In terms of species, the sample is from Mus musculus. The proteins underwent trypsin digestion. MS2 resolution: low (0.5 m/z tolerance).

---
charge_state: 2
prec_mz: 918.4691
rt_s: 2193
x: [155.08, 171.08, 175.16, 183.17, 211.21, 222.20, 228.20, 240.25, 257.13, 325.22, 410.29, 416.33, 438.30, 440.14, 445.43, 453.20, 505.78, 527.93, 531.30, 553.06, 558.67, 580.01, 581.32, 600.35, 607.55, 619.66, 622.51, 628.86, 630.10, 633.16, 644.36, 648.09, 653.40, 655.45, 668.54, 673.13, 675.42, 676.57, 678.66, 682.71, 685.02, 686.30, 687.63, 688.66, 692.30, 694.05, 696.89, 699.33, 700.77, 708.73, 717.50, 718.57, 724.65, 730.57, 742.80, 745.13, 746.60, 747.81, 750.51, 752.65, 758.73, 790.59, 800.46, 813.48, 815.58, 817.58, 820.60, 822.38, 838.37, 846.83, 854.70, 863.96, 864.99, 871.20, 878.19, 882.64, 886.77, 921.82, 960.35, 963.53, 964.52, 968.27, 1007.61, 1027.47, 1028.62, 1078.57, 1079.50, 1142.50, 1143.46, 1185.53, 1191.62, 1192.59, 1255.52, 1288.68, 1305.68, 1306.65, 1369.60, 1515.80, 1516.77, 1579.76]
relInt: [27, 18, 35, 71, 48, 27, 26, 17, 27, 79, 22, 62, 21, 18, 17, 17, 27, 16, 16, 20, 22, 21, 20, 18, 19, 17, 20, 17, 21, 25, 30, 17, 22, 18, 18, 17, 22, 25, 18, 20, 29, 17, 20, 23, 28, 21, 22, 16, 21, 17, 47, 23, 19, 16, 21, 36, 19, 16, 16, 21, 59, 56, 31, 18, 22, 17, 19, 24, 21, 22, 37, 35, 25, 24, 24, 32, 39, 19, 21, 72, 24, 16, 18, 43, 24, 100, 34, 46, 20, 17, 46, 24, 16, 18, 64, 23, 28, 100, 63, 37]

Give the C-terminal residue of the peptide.
R, arginine.

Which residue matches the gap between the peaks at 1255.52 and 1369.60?
The separation is 114.08, consistent with asparagine (N) at residue mass 114.04.

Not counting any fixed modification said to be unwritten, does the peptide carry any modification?
Yes. What should be reported: oxidation on M9.

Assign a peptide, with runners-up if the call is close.
1. KKPLNIDYM[+15.9949]GEDQLR, 99%

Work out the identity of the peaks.
175.16: y1; 240.25: b2-NH3; 257.13: b2; 416.33: y3; 531.30: y4; 581.32: b5; 676.57: b6-H2O or y11-H2O++; 699.33: y6-H2O; 717.50: y6; 718.57: y6 iso1; 790.59: y13++; 854.70: y14++; 1027.47: y8; 1028.62: y8 iso1; 1142.50: y9; 1143.46: y9 iso1; 1255.52: y10; 1288.68: b11-NH3; 1305.68: b11; 1306.65: b11 iso1; 1369.60: y11; 1579.76: y13